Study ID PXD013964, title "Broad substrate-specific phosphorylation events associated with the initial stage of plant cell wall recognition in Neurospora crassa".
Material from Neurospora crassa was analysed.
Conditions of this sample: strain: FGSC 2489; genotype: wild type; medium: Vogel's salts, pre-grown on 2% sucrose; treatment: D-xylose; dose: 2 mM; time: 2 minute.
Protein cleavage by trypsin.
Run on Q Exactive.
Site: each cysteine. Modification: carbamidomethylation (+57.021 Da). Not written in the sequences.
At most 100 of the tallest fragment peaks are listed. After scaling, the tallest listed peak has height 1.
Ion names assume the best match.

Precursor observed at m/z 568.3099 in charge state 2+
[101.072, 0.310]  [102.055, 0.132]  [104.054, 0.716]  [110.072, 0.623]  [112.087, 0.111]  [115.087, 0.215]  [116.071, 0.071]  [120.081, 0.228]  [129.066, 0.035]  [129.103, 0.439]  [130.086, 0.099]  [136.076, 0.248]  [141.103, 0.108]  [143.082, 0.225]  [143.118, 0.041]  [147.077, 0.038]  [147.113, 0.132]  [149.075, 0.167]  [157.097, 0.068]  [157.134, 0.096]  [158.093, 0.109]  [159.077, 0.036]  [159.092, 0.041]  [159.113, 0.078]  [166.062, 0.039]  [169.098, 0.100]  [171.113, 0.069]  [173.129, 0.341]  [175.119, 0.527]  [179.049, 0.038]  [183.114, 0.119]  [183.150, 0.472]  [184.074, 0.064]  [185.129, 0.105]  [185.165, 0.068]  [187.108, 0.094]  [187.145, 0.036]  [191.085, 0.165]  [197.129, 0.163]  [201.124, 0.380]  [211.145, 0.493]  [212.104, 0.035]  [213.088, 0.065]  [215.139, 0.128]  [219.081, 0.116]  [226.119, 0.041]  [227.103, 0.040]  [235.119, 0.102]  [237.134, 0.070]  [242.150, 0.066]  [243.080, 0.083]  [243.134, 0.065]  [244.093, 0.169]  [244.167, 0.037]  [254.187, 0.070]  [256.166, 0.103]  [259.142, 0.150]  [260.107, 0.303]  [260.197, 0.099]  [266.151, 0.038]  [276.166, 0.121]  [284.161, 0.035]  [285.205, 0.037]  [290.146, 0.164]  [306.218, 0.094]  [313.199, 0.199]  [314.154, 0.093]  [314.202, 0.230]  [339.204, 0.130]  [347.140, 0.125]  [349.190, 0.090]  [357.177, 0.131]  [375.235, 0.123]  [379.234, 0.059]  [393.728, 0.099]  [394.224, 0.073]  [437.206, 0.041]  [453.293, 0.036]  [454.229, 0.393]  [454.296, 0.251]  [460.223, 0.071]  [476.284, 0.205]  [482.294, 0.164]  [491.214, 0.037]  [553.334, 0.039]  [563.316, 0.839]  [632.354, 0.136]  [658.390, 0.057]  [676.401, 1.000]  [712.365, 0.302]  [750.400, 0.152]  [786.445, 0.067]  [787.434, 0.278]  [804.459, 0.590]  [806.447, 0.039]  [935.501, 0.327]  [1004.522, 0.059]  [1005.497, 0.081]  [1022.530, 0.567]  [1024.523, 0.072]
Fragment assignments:
imm. Q	101.072
imm. M	104.054
imm. R-NH3	112.087
y1-NH3	158.093
a2	173.129
y1	175.119
b2-H2O	183.114
int. SM-CO	191.085
b2	201.124
int. SM	219.081
int. QL	242.150
y2-NH3	259.142
int. MQ	260.107
y2	276.166
b3-H2O	314.154
int. SMQ	347.140
y3	375.235
y7-H2O²⁺	393.728
y7-NH3²⁺	394.224
b4	460.223
y4	476.284
y5	563.316
y6-H2O	658.390
y6	676.401
y7-H2O	786.445
y7-NH3	787.434
y7	804.459
y8	935.501
y9-H2O	1004.522
y9-NH3	1005.497
y9	1022.530
Best match: ISMQLSTVTR
Est. probability: 99%
Modified residues: none
Elemental formula: C47H86N14O16S
Monoisotopic mass: 1134.6067 Da
Mass error: -1.3 ppm
Matched intensity: 48%
Bond coverage: 9 of 9
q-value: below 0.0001
Source protein: Endosomal cargo receptor (NCU03800, Q1K7H0)
Neutral mass: 1134.605 Da
Residues whose order the peaks leave open: none